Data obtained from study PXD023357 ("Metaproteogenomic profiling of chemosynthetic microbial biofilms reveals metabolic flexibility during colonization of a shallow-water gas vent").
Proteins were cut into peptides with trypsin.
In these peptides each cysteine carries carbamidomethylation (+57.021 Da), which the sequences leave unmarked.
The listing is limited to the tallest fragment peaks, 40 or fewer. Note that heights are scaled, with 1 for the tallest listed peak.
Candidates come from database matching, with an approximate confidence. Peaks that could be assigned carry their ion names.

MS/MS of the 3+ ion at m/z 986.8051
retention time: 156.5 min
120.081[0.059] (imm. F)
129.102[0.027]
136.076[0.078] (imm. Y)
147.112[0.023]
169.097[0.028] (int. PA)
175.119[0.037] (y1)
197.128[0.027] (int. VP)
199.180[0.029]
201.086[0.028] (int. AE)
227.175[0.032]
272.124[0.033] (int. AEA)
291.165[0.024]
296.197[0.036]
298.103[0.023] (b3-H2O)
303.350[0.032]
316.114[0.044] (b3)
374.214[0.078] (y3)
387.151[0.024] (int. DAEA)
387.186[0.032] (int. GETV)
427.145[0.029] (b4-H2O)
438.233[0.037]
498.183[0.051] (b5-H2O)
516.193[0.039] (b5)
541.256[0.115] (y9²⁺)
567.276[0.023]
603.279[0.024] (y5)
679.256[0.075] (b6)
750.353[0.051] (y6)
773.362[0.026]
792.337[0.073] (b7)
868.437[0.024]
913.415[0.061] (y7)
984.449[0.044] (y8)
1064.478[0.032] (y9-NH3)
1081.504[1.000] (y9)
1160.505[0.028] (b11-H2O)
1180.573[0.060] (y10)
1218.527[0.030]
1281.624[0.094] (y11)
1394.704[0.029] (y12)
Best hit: EDAEAYLGETVTDAVITVPAYFNDAQR
Est. probability: 99%
Precursor mass error: +0.1 ppm; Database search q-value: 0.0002; Neutral mass: 2957.393 Da